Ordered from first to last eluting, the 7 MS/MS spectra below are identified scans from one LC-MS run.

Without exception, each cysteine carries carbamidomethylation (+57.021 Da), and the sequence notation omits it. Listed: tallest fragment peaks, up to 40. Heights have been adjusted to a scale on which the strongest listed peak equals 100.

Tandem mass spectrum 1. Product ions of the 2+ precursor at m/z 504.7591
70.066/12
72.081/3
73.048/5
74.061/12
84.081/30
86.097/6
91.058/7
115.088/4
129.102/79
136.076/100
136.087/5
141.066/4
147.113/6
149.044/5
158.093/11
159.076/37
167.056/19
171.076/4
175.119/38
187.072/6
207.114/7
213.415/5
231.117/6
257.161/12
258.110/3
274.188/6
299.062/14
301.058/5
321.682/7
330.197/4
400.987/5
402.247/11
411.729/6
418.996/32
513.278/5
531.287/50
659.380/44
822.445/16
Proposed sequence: DAYKEQVR
Confidence in the match: 99%
Mass error: +0.0 ppm | Matched intensity: 62% | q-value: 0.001
Interpreted peaks:
70.066/12 = ?
72.081/3 = immonium V
73.048/5 = ?
74.061/12 = ?
84.081/30 = immonium K-NH3
86.097/6 = ?
91.058/7 = ?
115.088/4 = ?
129.102/79 = ?
136.076/100 = immonium Y
136.087/5 = ?
141.066/4 = ?
147.113/6 = ?
149.044/5 = ?
158.093/11 = y1-NH3
159.076/37 = a2
167.056/19 = ?
171.076/4 = ?
175.119/38 = y1
187.072/6 = b2
207.114/7 = ?
213.415/5 = ?
231.117/6 = ?
257.161/12 = y2-NH3
258.110/3 = int EQ
274.188/6 = y2
299.062/14 = ?
301.058/5 = ?
321.682/7 = y5-NH3^2
330.197/4 = y5^2
400.987/5 = ?
402.247/11 = y3
411.729/6 = y6^2
418.996/32 = ?
513.278/5 = y4-H2O
531.287/50 = y4
659.380/44 = y5
822.445/16 = y6

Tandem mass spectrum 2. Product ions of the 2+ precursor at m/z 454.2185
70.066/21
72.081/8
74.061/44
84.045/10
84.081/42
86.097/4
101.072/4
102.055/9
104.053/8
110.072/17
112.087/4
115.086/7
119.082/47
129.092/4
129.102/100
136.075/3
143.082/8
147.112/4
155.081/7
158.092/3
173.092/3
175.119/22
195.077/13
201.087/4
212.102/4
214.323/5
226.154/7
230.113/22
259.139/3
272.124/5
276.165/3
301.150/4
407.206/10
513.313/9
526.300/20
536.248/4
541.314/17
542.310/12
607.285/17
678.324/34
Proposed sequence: TQAAEMTR
Confidence in the match: 99%
Mass error: -0.5 ppm | Matched intensity: 37% | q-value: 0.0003
Interpreted peaks:
70.066/21 = ?
72.081/8 = ?
74.061/44 = a1
84.045/10 = immonium E-H2O
84.081/42 = ?
86.097/4 = ?
101.072/4 = immonium Q
102.055/9 = immonium E
104.053/8 = immonium M
110.072/17 = ?
112.087/4 = immonium R-NH3
115.086/7 = ?
119.082/47 = ?
129.092/4 = ?
129.102/100 = ?
136.075/3 = ?
143.082/8 = ?
147.112/4 = ?
155.081/7 = ?
158.092/3 = y1-NH3
173.092/3 = ?
175.119/22 = y1
195.077/13 = ?
201.087/4 = ?
212.102/4 = b2-H2O
214.323/5 = ?
226.154/7 = ?
230.113/22 = b2
259.139/3 = y2-NH3
272.124/5 = int AAE
276.165/3 = y2
301.150/4 = b3
407.206/10 = y3
513.313/9 = ?
526.300/20 = ?
536.248/4 = y4
541.314/17 = ?
542.310/12 = ?
607.285/17 = y5
678.324/34 = y6

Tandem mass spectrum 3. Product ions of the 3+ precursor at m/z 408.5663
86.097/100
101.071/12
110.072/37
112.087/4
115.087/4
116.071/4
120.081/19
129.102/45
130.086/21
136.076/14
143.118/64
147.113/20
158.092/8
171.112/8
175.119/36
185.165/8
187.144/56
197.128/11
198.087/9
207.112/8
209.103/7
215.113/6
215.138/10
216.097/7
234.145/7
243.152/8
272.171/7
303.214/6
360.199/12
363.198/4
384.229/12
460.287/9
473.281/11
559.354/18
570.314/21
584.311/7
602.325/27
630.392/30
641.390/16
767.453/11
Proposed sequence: GLGASAHAAIVTR
Confidence in the match: 90%
Mass error: -0.9 ppm | Matched intensity: 48% | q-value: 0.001
Interpreted peaks:
86.097/100 = immonium L/I
101.071/12 = ?
110.072/37 = immonium H
112.087/4 = immonium R-NH3
115.087/4 = ?
116.071/4 = ?
120.081/19 = ?
129.102/45 = ?
130.086/21 = ?
136.076/14 = ?
143.118/64 = a2
147.113/20 = ?
158.092/8 = y1-NH3
171.112/8 = b2
175.119/36 = y1
185.165/8 = ?
187.144/56 = ?
197.128/11 = ?
198.087/9 = int GAS-H2O
207.112/8 = ?
209.103/7 = int AH
215.113/6 = ?
215.138/10 = ?
216.097/7 = int GAS
234.145/7 = ?
243.152/8 = ?
272.171/7 = ?
303.214/6 = ?
360.199/12 = ?
363.198/4 = ?
384.229/12 = y7^2
460.287/9 = ?
473.281/11 = ?
559.354/18 = y5
570.314/21 = ?
584.311/7 = ?
602.325/27 = ?
630.392/30 = y6
641.390/16 = ?
767.453/11 = y7

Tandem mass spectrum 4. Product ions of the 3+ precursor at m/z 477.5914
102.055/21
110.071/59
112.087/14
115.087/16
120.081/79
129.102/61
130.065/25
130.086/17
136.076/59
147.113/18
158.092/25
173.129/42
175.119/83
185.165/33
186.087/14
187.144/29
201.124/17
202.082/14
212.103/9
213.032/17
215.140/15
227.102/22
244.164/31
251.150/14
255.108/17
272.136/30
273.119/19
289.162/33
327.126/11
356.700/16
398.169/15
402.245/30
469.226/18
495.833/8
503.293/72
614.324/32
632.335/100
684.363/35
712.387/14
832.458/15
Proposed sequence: ISNAAAASIETINR
Confidence in the match: 90%
Alternatives: IANAASASIETINR, 5%
Another sequence also explains some of the peaks.
Mass error: -0.1 ppm | Matched intensity: 52% | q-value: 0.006
Interpreted peaks for the leading candidate:
102.055/21 = immonium E
110.071/59 = ?
112.087/14 = immonium R-NH3
115.087/16 = ?
120.081/79 = ?
129.102/61 = ?
130.065/25 = ?
130.086/17 = ?
136.076/59 = ?
147.113/18 = ?
158.092/25 = y1-NH3
173.129/42 = a2
175.119/83 = y1
185.165/33 = ?
186.087/14 = int NA
187.144/29 = int TI-CO
201.124/17 = b2
202.082/14 = int SN
212.103/9 = ?
213.032/17 = ?
215.140/15 = int TI
227.102/22 = ?
244.164/31 = ?
251.150/14 = ?
255.108/17 = int SNA-H2O
272.136/30 = y2-NH3
273.119/19 = int SNA
289.162/33 = y2
327.126/11 = ?
356.700/16 = ?
398.169/15 = ?
402.245/30 = y3
469.226/18 = ?
495.833/8 = ?
503.293/72 = y4
614.324/32 = y5-H2O
632.335/100 = y5
684.363/35 = ?
712.387/14 = ?
832.458/15 = y7

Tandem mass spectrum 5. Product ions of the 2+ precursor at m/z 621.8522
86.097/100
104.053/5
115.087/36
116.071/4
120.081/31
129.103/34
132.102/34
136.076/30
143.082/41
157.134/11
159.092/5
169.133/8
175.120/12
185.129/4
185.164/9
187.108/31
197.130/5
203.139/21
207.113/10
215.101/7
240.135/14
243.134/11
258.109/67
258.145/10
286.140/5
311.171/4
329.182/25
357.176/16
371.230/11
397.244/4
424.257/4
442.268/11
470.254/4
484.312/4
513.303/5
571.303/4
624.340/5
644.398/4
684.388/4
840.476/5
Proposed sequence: AADVLEKIEAAL
Confidence in the match: 99%
Mass error: +2.5 ppm | Matched intensity: 70% | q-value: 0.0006
Interpreted peaks:
86.097/100 = immonium L/I
104.053/5 = ?
115.087/36 = a2
116.071/4 = ?
120.081/31 = ?
129.103/34 = ?
132.102/34 = y1
136.076/30 = ?
143.082/41 = b2
157.134/11 = ?
159.092/5 = ?
169.133/8 = ?
175.120/12 = ?
185.129/4 = y2-H2O
185.164/9 = ?
187.108/31 = int DV-CO
197.130/5 = ?
203.139/21 = y2
207.113/10 = ?
215.101/7 = int DV
240.135/14 = int EK-H2O
243.134/11 = int LE
258.109/67 = b3
258.145/10 = int EK
286.140/5 = int ADV
311.171/4 = ?
329.182/25 = a4
357.176/16 = b4
371.230/11 = int LEK
397.244/4 = ?
424.257/4 = ?
442.268/11 = int KIEA
470.254/4 = ?
484.312/4 = int LEKI
513.303/5 = ?
571.303/4 = ?
624.340/5 = ?
644.398/4 = y6
684.388/4 = ?
840.476/5 = b8

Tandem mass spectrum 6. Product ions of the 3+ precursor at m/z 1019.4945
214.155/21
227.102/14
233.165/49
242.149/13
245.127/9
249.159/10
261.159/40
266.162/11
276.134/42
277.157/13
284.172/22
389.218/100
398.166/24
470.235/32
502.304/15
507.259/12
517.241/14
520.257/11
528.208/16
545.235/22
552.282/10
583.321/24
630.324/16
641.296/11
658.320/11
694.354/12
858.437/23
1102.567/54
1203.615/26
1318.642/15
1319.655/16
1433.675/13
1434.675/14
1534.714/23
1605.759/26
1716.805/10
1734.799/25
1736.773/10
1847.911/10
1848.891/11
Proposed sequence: LFQIYPEGNFIEATDDTPFFQIGEHK
Confidence in the match: 99%
Mass error: +0.4 ppm | Matched intensity: 84% | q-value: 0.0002
Interpreted peaks:
214.155/21 = int QI-CO
227.102/14 = int PE
233.165/49 = a2
242.149/13 = int QI
245.127/9 = int PF
249.159/10 = int IY-CO
261.159/40 = b2
266.162/11 = y2-H2O
276.134/42 = int FQ
277.157/13 = int IY
284.172/22 = y2
389.218/100 = b3
398.166/24 = int PEGN
470.235/32 = y4
502.304/15 = b4
507.259/12 = ?
517.241/14 = ?
520.257/11 = int PFFQ
528.208/16 = ?
545.235/22 = int PEGNF
552.282/10 = int FQIY
583.321/24 = y5
630.324/16 = ?
641.296/11 = ?
658.320/11 = int PEGNFI
694.354/12 = y6-NH3
858.437/23 = ?
1102.567/54 = y9
1203.615/26 = y10
1318.642/15 = y11
1319.655/16 = y11 isotope
1433.675/13 = y12
1434.675/14 = y12 isotope
1534.714/23 = y13
1605.759/26 = y14
1716.805/10 = ?
1734.799/25 = y15
1736.773/10 = ?
1847.911/10 = ?
1848.891/11 = ?

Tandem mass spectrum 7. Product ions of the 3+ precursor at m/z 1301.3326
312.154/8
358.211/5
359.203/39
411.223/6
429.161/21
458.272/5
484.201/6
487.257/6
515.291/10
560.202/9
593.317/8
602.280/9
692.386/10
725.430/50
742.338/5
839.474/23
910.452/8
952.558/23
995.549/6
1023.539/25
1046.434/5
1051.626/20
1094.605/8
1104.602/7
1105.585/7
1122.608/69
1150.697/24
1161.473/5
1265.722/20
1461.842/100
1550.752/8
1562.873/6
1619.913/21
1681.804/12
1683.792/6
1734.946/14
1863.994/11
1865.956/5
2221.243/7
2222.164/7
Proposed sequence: HGNKGVVSMIVPSEDMPFLEDGTPVDVVLNPLGVPSR
Confidence in the match: 99%
Mass error: +0.1 ppm | Matched intensity: 91% | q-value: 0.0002
Interpreted peaks:
312.154/8 = int PVD
358.211/5 = int PFL
359.203/39 = y3
411.223/6 = int PVDV
429.161/21 = int PSED
458.272/5 = y4
484.201/6 = ?
487.257/6 = int PFLE
515.291/10 = y5
560.202/9 = int PSEDM
593.317/8 = b6
602.280/9 = int PFLED
692.386/10 = b7
725.430/50 = y7
742.338/5 = ?
839.474/23 = y8
910.452/8 = b9
952.558/23 = y9
995.549/6 = a10
1023.539/25 = b10
1046.434/5 = ?
1051.626/20 = y10
1094.605/8 = ?
1104.602/7 = b11-H2O
1105.585/7 = b11-NH3
1122.608/69 = b11
1150.697/24 = y11
1161.473/5 = ?
1265.722/20 = y12
1461.842/100 = y14
1550.752/8 = b15
1562.873/6 = ?
1619.913/21 = y16
1681.804/12 = b16
1683.792/6 = ?
1734.946/14 = y17
1863.994/11 = y18
1865.956/5 = ?
2221.243/7 = ?
2222.164/7 = ?

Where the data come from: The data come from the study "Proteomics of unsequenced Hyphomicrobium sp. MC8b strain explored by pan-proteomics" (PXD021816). Taxonomy: Hyphomicrobium sp. MC8b. Sample conditions: strain: MC8b; material: cells; medium: mineral minimal medium; time: exponential phase; genome: PRJEB40967. Peptides were produced with trypsin as the protease. MS/MS acquired on Q Exactive HF.